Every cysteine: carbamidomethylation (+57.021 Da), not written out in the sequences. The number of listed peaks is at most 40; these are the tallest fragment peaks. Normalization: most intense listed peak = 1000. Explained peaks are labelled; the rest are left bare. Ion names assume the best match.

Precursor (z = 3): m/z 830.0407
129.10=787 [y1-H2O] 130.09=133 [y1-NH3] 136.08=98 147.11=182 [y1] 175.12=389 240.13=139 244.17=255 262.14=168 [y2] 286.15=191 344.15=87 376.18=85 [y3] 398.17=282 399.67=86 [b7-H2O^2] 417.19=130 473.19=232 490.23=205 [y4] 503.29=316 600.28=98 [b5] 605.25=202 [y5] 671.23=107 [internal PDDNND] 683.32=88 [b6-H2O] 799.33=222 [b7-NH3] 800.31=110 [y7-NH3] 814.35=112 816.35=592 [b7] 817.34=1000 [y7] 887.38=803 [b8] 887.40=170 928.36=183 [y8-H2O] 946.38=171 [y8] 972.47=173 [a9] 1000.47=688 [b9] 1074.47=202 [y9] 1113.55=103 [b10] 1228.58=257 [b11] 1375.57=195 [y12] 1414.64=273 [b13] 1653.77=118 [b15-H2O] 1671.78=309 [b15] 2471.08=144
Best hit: RAEENTDALLDGEKEPDDNNDK 99%
Chemical formula: C99H158N30O45 | Calculated mass: 2487.0997 Da | Mass error: +0.2 ppm | Intensity explained: 75% | Neutral mass: 2487.100 Da | Order taken from the database: R1-N5, T6-D7, G12-E13, P16-D17

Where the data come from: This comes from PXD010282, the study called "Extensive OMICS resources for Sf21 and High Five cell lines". The study covers Spodoptera frugiperda and Trichoplusia ni. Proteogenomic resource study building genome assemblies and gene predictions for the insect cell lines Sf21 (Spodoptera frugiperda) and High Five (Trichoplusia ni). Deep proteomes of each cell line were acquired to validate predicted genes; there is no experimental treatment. The digesting enzyme was trypsin. Multiply charged fragments may be listed at their singly charged m/z, since the data were charge-deconvoluted.